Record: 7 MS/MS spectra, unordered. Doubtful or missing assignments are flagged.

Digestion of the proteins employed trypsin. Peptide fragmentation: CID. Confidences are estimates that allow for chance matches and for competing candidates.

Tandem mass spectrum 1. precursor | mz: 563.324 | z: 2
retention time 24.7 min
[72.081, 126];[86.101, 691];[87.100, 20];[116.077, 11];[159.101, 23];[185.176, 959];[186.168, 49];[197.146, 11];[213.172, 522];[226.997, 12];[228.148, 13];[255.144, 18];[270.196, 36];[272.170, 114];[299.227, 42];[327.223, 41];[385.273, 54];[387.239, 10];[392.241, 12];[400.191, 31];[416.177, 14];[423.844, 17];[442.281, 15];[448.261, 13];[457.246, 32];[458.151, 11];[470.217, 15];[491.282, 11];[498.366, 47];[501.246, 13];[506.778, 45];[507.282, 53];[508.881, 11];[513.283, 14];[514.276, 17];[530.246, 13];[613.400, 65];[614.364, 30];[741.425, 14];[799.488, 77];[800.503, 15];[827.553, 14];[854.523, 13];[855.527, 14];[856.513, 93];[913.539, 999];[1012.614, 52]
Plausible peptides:
1. NGVILKHSEK at M+1 (toss-up, 45%)
2. IVGGWDLLPR (long shot, 15%)
3. another sequence or form (toss-up, 40%)
Another sequence also explains some of the peaks.
Fragment matches (first sequence):
741.43: y6+
854.52: y7+
72.08: imm(V)
855.53: y7+ M+1

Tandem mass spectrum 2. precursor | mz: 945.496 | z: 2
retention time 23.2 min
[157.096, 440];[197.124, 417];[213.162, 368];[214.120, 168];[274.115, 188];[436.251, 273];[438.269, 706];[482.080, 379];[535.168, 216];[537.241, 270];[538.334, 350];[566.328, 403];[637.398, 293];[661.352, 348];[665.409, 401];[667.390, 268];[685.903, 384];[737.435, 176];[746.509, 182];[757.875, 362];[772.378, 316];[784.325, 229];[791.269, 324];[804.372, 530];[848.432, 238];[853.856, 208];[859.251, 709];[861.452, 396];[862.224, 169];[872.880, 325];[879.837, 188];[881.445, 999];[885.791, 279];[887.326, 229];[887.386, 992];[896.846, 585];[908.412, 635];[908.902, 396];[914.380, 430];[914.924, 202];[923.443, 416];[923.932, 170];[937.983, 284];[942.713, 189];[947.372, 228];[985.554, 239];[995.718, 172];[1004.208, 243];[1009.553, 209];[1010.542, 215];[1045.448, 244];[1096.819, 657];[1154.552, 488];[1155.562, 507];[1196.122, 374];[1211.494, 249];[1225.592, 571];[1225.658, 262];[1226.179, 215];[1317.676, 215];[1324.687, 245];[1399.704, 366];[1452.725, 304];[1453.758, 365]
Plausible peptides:
1. PVLQQVAC[+57.0215]LGYSSVVNR (very likely, 90%)
PTMs: carbamidomethylation on C8 | Bond coverage: 6 of 16 | Cleavage: one end was not made by the enzyme | Order not fixed by the main ion series: P1-Q4, C8-L9, G10-Y11, S12-R17
Fragment matches:
661.35: y6+
881.45: y8+
1154.55: y10+
1225.59: y11+
1324.69: y12+
1452.73: y13+
438.27: b4+
566.33: b5+
665.41: b6+
1009.55: b9+
538.33: a5+
637.40: a6+
1155.56: y10+ M+1

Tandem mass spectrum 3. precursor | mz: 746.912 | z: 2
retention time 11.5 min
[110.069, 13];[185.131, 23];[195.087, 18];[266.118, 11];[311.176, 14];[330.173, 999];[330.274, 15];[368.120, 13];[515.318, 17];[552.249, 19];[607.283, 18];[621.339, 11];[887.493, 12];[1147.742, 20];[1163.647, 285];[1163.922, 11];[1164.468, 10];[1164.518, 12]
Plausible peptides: no confident match

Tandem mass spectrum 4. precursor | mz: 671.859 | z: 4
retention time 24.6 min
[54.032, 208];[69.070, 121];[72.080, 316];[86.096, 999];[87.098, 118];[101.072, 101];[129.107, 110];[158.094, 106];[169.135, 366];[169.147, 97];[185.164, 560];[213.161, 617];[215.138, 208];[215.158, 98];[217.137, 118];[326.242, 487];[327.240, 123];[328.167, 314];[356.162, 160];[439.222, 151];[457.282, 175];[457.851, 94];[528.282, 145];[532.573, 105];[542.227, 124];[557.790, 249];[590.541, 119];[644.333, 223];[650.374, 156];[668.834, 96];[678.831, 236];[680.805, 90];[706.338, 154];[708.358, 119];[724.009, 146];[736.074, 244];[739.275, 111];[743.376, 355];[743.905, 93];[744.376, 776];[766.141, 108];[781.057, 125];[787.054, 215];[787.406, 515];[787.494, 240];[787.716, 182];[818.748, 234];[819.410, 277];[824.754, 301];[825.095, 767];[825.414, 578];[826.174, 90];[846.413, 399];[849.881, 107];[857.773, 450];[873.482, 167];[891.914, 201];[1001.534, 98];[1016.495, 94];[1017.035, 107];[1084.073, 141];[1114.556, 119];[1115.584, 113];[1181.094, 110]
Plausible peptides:
1. IVLMPVHTDADIDKIQLEIQAGSR and a sodium ion in place of a proton (+21.982 Da), position not fixed by the fragments (toss-up, 40%)
2. another sequence or form (toss-up, 60%)
Fragment matches:
873.48: y8+
1001.53: y9+
1016.50: y18++
1114.56: y20++
743.38: y20+++
787.05: y21+++
590.54: y21++++
824.75: y22+++
857.77: y23+++
213.16: b2+
326.24: b3+
457.28: b4+
1084.07: b19++
158.09: y1-NH3+
185.16: a2+
328.17: internal-MPV
72.08: imm(V)
86.10: imm(L/I)
101.07: imm(Q)
87.10: imm(L/I) M+1
825.10: y22+++ M+1

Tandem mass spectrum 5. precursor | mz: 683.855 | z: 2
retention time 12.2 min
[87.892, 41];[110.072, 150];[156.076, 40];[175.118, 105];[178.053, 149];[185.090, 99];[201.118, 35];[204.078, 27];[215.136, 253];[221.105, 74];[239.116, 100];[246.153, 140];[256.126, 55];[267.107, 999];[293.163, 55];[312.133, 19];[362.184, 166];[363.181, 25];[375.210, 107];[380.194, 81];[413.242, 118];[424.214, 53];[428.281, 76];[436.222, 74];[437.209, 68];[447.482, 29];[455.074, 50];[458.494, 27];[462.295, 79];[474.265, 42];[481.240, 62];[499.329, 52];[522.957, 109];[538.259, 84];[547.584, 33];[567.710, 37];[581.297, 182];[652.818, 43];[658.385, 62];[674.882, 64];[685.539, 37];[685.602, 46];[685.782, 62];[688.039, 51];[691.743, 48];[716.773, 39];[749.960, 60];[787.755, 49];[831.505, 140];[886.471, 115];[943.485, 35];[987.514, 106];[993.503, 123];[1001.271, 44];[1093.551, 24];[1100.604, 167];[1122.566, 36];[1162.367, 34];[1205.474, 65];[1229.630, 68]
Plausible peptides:
1. HEITGGNAIVEAR (near certain, 99%)
PTMs: none | Bond coverage: 9 of 12 | Cleavage: one end was not made by the enzyme | Order not fixed by the main ion series: G6-N7, A8-I9, V10-E11
Fragment matches:
175.12: y1+
246.15: y2+
474.27: y4+
658.39: y6+
886.47: y9+
987.51: y10+
1100.60: y11+
1229.63: y12+
267.11: b2+
380.19: b3+
481.24: b4+
538.26: b5+
362.18: b3-H2O+
239.12: a2+
215.14: internal-IT
110.07: imm(H)

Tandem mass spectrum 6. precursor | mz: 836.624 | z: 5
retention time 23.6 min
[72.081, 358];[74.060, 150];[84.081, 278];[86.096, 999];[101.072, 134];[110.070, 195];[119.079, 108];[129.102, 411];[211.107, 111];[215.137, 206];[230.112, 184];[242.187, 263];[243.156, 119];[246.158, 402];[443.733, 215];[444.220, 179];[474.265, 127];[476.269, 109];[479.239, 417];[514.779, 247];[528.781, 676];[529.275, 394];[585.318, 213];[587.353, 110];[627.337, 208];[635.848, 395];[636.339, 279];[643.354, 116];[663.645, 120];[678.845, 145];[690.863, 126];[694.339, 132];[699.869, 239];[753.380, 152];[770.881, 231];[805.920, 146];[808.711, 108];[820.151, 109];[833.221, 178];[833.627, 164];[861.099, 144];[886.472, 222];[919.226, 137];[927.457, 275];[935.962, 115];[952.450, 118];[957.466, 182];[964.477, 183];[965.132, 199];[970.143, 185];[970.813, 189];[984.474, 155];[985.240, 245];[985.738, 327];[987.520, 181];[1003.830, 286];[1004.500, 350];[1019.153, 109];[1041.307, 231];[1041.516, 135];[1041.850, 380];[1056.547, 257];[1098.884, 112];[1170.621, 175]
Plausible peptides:
1. IKYTHNEAVITQAEVEEVHQFTPFHEITGGNAIVEAR at M+1 (very likely, 85%)
2. another sequence or form (long shot, 15%)
PTMs: none | Bond coverage: 14 of 36 | Order not fixed by the main ion series: I1-K2, Y3-H5, N6-E7, A13-T22, P23-I27, G29-A32, V34-E35, A36-R37
Fragment matches:
246.16: y2+
474.27: y4+
587.35: y5+
886.47: y9+
987.52: y10+
805.92: y15++
927.46: y25+++
970.14: y26+++
1003.83: y27+++
1041.52: y28+++
242.19: b2+
643.35: b5+
443.73: b7++
957.47: b8+
479.24: b8++
1056.55: b9+
528.78: b9++
585.32: b10++
635.85: b11++
699.87: b12++
627.34: b11-NH3++
690.86: b12-H2O++
215.14: internal-IT
230.11: internal-TQ
72.08: imm(V)
74.06: imm(T)
84.08: imm(K-NH3)
86.10: imm(L/I)
101.07: imm(Q)
110.07: imm(H)
1041.85: y28+++ M+1

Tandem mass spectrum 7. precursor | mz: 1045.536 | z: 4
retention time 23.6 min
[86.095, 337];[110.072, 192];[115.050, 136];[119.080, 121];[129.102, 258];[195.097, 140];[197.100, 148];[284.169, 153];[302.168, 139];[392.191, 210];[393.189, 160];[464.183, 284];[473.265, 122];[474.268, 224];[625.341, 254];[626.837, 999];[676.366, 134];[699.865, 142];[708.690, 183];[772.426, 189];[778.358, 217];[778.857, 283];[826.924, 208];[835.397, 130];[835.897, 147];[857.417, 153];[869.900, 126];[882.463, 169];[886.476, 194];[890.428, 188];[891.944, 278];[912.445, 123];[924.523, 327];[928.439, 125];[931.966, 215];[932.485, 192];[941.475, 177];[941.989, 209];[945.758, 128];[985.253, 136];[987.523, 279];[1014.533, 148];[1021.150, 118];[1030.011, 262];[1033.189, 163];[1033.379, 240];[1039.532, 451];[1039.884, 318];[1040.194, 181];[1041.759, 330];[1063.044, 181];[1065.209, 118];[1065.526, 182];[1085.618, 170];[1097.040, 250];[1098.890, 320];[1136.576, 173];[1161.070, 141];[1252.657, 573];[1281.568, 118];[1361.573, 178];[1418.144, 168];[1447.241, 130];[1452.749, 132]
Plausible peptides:
1. IKYTHNEAVITQAEVEEVHQFTPFHEITGGNAIVEAR at M+1 (toss-up, 45%)
2. another sequence or form (toss-up, 55%)
Fragment matches:
474.27: y4+
772.43: y7+
886.48: y9+
987.52: y10+
708.69: y19+++
699.87: b12++
625.34: b5-H2O+
1039.53: b9-NH3+
1252.66: b11-H2O+
626.84: b11-H2O++
1452.75: b13-NH3+
86.10: imm(L/I)
110.07: imm(H)